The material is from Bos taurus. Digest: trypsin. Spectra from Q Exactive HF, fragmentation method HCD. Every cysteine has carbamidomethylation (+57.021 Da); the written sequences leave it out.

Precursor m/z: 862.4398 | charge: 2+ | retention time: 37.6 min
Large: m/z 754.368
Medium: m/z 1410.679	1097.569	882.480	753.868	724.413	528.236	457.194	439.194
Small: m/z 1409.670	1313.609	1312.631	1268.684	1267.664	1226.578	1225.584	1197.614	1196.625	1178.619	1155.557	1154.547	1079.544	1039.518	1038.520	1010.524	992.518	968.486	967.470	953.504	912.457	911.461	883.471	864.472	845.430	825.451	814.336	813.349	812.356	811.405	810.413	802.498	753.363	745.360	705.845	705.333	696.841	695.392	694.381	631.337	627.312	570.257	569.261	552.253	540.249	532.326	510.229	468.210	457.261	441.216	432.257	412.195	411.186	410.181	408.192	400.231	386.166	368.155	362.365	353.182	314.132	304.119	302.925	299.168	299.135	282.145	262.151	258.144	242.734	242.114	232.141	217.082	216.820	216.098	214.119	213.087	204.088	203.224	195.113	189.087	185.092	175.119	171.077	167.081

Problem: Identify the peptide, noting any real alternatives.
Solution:
- (ac)-AGAGSAAVSGAGTPVAGPAGR, 99%

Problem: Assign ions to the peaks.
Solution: [(171.077, "b2"), (175.119, "y1"), (214.119, "a3"), (216.098, "int(AGS)"), (232.141, "y2"), (242.114, "b3"), (258.144, "int(AVS)"), (299.135, "b4"), (368.155, "b5-H2O"), (386.166, "b5"), (400.231, "y4"), (439.194, "b6-H2O"), (510.229, "b7-H2O"), (528.236, "b7"), (627.312, "b8"), (724.413, "y8"), (753.363, "b10-H2O"), (825.451, "y9"), (864.472, "y10-H2O"), (882.480, "y10"), (953.504, "y11"), (992.518, "y12-H2O"), (1010.524, "y12"), (1079.544, "y13-H2O"), (1097.569, "y13"), (1178.619, "y14-H2O"), (1196.625, "y14"), (1267.664, "y15")]
Probable second peptide in the scan: TDPPSADAGTDYVGISR/2 at m/z 861.40, with b2 217.082, y2 262.151, b3 314.132, b4 411.186, y4 432.257, y10 1038.520